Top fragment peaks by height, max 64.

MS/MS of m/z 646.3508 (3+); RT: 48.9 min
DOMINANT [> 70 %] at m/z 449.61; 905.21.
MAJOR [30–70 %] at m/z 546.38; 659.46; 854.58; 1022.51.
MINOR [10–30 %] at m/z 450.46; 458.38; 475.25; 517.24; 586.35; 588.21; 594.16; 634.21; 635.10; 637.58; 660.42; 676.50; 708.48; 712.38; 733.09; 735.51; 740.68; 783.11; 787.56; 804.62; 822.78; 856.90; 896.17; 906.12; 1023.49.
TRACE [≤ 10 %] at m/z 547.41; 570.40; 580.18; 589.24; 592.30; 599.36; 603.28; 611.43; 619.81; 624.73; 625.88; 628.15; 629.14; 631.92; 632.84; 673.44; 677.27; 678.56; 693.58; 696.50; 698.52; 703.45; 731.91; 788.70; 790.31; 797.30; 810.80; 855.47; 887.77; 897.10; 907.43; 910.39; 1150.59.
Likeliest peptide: KTNELSSFDQKLAWAAK
ID confidence: secure
Other candidates: none close
Bonds covered: 11 of 16
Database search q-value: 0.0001
Residues the ladder does not order: N3-E4, S7-F8, W14-K17
Interpreted peaks: 905.21 (y16(2+)), 659.46 (y6), 854.58 (y15(2+)), 546.38 (y5), 1022.51 (b9), 896.17 (b16(2+) or y16-18(2+)), 458.38 (y8(2+) or y4-17), 733.09 (y13(2+)), 676.50 (y12(2+)), 475.25 (y4), 1023.49 (b9+i), 787.56 (y7), 660.42 (y6+i), 586.35 (b5), 547.41 (y5+i), 907.43 (b8), 731.91 (b13(2+)), 696.50 (b12(2+)), 673.44 (b6), 1150.59 (b10)

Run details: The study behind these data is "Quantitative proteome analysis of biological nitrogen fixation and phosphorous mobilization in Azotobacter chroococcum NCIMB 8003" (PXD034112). Experimental condition: organism: Azotobacter chroococcum; strain: NCIMB 8003; material: cells. The proteins had been digested by trypsin. Precursors were fragmented using CID; instrument: Orbitrap Fusion. Fragment m/z values are accurate only to about 0.5.